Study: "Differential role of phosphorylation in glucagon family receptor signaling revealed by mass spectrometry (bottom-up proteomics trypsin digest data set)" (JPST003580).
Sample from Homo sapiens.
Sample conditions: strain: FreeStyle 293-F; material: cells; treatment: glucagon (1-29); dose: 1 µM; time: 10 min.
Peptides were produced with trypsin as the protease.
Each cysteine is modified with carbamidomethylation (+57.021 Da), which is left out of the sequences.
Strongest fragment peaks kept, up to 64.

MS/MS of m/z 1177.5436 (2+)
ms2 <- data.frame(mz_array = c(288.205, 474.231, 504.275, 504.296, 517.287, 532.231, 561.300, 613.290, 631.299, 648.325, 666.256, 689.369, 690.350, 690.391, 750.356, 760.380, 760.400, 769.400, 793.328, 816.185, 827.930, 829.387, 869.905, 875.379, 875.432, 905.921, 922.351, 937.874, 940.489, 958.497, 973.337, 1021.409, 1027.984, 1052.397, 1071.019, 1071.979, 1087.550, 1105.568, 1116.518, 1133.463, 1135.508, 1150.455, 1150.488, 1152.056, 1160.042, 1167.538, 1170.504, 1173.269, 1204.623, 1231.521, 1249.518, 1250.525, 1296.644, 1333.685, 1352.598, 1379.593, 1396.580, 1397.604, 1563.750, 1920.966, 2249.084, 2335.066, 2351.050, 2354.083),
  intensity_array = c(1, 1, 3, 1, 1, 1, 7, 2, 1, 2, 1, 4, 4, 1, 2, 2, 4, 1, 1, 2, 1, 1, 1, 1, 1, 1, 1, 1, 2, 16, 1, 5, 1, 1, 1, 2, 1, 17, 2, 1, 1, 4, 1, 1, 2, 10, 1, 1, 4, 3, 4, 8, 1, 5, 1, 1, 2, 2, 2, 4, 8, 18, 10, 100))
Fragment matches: 288.205 [y2+], 504.275 [y4+], 561.300 [y5+], 613.290 [b6-H2O+], 631.299 [b6+], 689.369 [y7+], 760.400 [y8+], 940.489 [y10-H2O+], 958.497 [y10+], 1021.409 [b9+], 1087.550 [y11-H2O+], 1105.568 [y11+], 1150.455 [b10+], 1204.623 [y12+], 1231.521 [b11-H2O+], 1249.518 [b11+], 1333.685 [y13+], 1396.580 [b12+], 1563.750 [y15+], 2354.083 [parent+]
Top hit: VDSDTLCTEEVFPTAGAGTDLR, very high, 99%
Modified residues: only the fixed ones
Formula: C98H156N26O39S
Protein's organism: Homo sapiens
Measured neutral mass: 2353.073 Da
Stretches of unproven order: V1-L6, T8-E9, P13-T14, G16-A17, T19-D20, L21-R22